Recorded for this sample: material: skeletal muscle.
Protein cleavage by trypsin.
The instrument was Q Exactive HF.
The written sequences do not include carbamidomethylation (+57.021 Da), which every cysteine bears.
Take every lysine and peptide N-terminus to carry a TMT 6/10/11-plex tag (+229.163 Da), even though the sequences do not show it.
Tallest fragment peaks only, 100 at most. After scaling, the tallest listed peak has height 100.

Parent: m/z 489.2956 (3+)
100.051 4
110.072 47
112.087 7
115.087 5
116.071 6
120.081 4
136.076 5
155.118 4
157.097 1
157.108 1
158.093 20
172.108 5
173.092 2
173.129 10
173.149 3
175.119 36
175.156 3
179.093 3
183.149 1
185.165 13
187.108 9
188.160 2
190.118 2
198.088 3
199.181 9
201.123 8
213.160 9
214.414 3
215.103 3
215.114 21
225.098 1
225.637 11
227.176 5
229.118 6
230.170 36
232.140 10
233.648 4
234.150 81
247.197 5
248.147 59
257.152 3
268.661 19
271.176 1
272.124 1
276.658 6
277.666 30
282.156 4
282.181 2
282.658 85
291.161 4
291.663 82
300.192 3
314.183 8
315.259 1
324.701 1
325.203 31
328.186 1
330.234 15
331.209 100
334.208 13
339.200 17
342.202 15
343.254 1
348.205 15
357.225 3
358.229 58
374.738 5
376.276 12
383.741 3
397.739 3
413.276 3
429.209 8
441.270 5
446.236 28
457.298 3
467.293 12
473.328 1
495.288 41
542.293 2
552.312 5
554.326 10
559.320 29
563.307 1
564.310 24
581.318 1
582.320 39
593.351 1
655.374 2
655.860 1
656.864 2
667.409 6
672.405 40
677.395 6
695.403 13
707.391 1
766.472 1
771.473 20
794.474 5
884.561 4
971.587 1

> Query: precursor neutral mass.
A neutral mass of 1464.865 Da follows from (m/z − 1.00728) × 3.

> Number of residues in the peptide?
Residue count: 11.

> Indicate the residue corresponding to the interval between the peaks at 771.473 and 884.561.
The match is leucine or isoleucine (L/I): gap 113.088, residue mass 113.084.

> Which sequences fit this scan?
QHSLVLLDVGR
Est. probability: 0.99

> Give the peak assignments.
110.07: Imm-H
112.09: Imm-R-NH3
157.10: int. VG
157.11: y1-H2O
158.09: y1-NH3
173.13: int. SL-CO
175.12: y1
185.17: int. LV-CO
187.11: int. DV-CO
199.18: int. LL-CO
201.12: int. SL
213.16: int. LV
215.10: int. DV
215.11: y2-NH3
225.10: int. HS
227.18: int. LL
229.12: int. LD
230.17: tag ion
232.14: y2
248.15: b2++
272.12: int. DVG
282.18: int. SLV-H2O
282.66: b3-H2O++
291.66: b3++
300.19: int. SLV
314.18: y3-NH3
328.19: int. LDV
330.23: a1
331.21: y3
339.20: b4-H2O++
342.20: int. LLD
348.21: b4++
358.23: b1
397.74: b5++
413.28: int. SLVL
429.21: y4-NH3
441.27: int. VLLD
446.24: y4
467.29: a2
495.29: b2
542.29: y5-NH3
554.33: a3
559.32: y5
564.31: b3-H2O
582.32: b3
655.37: y6-NH3
667.41: a4
672.41: y6
677.40: b4-H2O
695.40: b4
766.47: a5
771.47: y7
794.47: b5
884.56: y8
971.59: y9

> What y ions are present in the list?
y1, y2, y3, y4, y5, y6, y7, y8 and y9.

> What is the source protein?
Obscurin (Obscn, A2AAJ9), residues 6380 to 6390.

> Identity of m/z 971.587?
m/z 971.587 = y9; the last 9 residues (SLVLLDVGR), charge 1+.

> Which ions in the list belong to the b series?
b1, b2, b3, b4 and b5.